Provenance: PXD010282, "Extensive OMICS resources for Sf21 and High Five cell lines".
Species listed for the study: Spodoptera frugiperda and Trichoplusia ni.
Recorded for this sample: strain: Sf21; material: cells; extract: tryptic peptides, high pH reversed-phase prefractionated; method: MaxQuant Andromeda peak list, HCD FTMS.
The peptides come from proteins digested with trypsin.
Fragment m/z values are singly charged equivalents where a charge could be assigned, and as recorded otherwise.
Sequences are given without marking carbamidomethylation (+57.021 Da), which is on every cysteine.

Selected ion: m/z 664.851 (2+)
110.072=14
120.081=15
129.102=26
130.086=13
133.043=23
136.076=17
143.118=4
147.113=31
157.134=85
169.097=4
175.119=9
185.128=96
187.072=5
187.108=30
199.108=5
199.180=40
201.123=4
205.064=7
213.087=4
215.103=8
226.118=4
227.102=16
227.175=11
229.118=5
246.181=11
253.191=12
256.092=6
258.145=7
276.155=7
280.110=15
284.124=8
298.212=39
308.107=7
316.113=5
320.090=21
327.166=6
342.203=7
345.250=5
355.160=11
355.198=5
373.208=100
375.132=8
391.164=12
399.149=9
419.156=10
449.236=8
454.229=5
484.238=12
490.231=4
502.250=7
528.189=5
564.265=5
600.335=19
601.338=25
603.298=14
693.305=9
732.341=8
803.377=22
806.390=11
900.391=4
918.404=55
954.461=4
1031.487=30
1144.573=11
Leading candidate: ALLIDAETEPEK, 0.99
Calculated mass: 1327.6871 Da; Order taken from the database: A1-L2
Annotation:
129.10 y1-H2O
130.09 y1-NH3
147.11 y1
157.13 a2
185.13 b2
187.07 int(DA)
199.11 int(EP-CO)
199.18 int(LL-CO)
201.12 int(ID-CO)
227.10 int(EP)
227.18 int(LL)
229.12 int(ID)
258.15 y2-H2O
276.16 y2
298.21 b3
316.11 int(DAE)
342.20 int(LID)
355.20 y3-H2O
373.21 y3
484.24 y4-H2O
502.25 y4
603.30 y5
732.34 y6
803.38 y7
900.39 y8-H2O
918.40 y8
1031.49 y9
1144.57 y10